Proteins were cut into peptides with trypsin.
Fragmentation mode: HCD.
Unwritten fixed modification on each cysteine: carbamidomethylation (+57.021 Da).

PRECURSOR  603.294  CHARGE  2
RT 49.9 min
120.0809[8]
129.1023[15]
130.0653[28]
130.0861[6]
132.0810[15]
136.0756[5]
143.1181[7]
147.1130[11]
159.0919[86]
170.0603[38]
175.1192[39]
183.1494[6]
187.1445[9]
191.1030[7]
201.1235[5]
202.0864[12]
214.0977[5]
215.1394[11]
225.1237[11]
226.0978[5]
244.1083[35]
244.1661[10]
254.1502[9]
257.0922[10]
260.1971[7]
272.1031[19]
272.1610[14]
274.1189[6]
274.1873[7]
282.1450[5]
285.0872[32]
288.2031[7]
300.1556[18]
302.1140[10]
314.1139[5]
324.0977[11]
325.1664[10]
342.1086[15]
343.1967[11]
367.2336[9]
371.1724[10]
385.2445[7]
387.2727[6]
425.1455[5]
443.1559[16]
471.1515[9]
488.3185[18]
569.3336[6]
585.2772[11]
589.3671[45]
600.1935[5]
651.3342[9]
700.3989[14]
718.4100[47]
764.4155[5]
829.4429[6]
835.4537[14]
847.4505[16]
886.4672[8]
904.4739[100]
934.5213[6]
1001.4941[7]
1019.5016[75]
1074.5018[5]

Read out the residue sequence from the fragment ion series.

Precursor m/z 603.294 at 2+ works out to 1204.573 Da neutral mass.

Series: y; read from: C-terminus; start: water plus a proton (19.018):
y1 175.1192: +156.1014 = R
y2 274.1873: +99.0681 = V
y3 387.2727: +113.0854 = L/I
y4 488.3185: +101.0458 = T
y5 589.3671: +101.0486 = T
y6 718.4100: +129.0429 = E
y7 847.4505: +129.0405 = a mass that would fit E
y8 904.4739: +57.0234 = G
y9 1019.5016: +115.0277 = D
Delta mass, final y ion to intact peptide (MH+): 186.08 = W

Combined: WDG<129.0405>ETTLVR. These steps give only the mass of each gap. L is written for L/I.

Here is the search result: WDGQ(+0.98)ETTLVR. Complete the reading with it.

129.0405 = Q(+0.98) (calculated 129.043)
Peptide mass: 1204.572 Da (calculated).

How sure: confident
Assignments: 159.0919 -> immonium W, 175.1192 -> y1+, 187.1445 -> int TL-CO, 215.1394 -> int TL, 274.1189 -> a2+, 274.1873 -> y2+, 302.1140 -> b2+, 387.2727 -> y3+, 471.1515 -> b4-NH3+, 488.3185 -> y4+, 589.3671 -> y5+, 600.1935 -> b5-NH3+, 700.3989 -> y6-H2O+, 718.4100 -> y6+, 829.4429 -> y7-H2O+, 847.4505 -> y7+, 886.4672 -> y8-H2O+, 904.4739 -> y8+, 1001.4941 -> y9-H2O+, 1019.5016 -> y9+